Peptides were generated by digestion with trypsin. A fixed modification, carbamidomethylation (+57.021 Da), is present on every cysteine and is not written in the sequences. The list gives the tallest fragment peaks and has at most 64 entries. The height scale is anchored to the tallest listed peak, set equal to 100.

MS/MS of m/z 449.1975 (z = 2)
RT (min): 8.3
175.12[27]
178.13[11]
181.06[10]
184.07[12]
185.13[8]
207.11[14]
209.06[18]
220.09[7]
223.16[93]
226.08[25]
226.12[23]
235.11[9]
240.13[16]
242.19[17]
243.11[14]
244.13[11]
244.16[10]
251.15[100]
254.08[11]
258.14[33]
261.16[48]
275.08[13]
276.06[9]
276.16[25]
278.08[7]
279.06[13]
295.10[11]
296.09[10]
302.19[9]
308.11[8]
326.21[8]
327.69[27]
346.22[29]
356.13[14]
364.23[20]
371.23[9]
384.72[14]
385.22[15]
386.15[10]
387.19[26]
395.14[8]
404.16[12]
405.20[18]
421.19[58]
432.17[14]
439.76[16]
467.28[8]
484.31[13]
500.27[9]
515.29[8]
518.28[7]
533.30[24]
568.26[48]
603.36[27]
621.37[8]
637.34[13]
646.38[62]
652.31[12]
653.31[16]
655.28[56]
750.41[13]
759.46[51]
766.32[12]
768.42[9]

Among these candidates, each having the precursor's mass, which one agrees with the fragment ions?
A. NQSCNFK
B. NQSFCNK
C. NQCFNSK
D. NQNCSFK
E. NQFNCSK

Candidate B. Compare the matched b and y ions: 3 for A, 5 for B, 2 for C, 2 for D and 2 for E.

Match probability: 0.90
Peak labels:
b2-NH3	226.08
b2	243.11
y2-NH3	244.13
y2	261.16
internal SFC	395.14
y3-NH3	404.16
y3	421.19
y4	568.26
y5	655.28
y6-NH3	766.32